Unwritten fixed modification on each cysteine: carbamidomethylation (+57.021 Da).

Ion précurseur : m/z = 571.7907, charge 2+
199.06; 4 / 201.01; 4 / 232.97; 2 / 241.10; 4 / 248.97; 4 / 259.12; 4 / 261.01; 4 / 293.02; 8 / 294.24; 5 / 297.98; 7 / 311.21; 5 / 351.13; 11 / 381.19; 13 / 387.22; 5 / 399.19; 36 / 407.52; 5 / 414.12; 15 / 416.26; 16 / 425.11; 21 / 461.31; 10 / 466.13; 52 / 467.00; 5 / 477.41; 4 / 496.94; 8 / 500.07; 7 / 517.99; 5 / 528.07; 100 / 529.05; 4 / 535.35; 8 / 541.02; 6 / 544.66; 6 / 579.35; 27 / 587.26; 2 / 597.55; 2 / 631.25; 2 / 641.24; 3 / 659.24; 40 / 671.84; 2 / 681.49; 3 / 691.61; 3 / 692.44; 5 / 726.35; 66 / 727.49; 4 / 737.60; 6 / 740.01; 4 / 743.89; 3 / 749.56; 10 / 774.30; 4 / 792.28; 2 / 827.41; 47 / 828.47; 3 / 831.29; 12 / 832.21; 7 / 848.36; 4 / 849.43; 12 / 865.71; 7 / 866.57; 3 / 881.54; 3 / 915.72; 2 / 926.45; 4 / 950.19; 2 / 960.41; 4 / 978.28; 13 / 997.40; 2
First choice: ESVTFIDGFK
Confidence: 99%
Mods: none; Precursor error: +1.1 ppm; Bond coverage: 7 of 9; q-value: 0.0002; Protein's organism: Bacillus subtilis; Precursor neutral mass: 1141.567 Da; Order not shown by the fragments: E1-S2, F9-K10
Explained peaks: 351.13 [y3]; 466.13 [y4]; 579.35 [y5]; 726.35 [y6]; 827.41 [y7]; 414.12 [y7²⁺]; 926.45 [y8]; 792.28 [b7]; 849.43 [b8]; 199.06 [b2-H2O]; 297.98 [b3-H2O]; 399.19 [b4-H2O]; 659.24 [b6-H2O]; 774.30 [b7-H2O]; 831.29 [b8-H2O]; 978.28 [b9-H2O]; 467.00 [y4+i]; 727.49 [y6+i]; 828.47 [y7+i]; 832.21 [b8-H2O+i]

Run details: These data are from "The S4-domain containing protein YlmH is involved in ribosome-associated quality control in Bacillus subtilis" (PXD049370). Species: Bacillus subtilis subsp. subtilis str. 168. Digestion protease: trypsin. Run on Q Exactive Plus. Fragments were measured at unit resolution, so match them within 0.5 m/z.